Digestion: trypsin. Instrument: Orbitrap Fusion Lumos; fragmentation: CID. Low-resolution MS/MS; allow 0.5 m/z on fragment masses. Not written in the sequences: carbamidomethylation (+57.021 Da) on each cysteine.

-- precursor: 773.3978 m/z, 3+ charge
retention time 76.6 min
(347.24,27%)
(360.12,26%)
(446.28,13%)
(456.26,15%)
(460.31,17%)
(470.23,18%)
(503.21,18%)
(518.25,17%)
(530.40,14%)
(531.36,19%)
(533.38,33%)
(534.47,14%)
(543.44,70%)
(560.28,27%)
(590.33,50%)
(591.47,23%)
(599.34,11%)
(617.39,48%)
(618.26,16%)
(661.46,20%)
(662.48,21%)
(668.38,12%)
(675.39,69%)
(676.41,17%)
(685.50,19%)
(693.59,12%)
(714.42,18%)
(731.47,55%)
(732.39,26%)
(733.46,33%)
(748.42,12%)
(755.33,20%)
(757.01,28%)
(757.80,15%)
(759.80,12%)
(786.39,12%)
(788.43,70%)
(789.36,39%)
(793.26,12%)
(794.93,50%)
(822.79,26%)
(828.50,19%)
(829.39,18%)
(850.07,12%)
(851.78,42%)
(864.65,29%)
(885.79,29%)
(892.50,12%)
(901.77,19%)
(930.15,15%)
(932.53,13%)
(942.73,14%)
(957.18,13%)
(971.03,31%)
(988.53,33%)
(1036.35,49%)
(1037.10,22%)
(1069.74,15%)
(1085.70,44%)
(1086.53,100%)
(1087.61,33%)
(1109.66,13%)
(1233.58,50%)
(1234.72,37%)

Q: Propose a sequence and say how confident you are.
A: VMTWVNPEEFPSLIDTVGGVK 99%

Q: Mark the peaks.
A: 360.12 is y4, 518.25 is b4, 543.44 is y11++, 560.28 is y6, 599.34 is b5-H2O, 675.39 is y7, 676.41 is y7 M+1, 714.42 is b6-NH3, 731.47 is b6, 732.39 is b6 M+1, 757.01 is b13-H2O++, 788.43 is y8, 789.36 is y8 M+1, 822.79 is b14++, 828.50 is b7, 851.78 is y16++, 971.03 is b17-H2O++, 988.53 is y10, 1037.10 is b19++, 1085.70 is y11, 1086.53 is b9 or b20++, 1233.58 is b10, 1234.72 is b10 M+1

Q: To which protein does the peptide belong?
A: Uncharacterized protein (L860_00320, A0A9X5LVJ8), residues 73 to 93.

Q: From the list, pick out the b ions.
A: b4, b6, b7, b10, b14 and b19.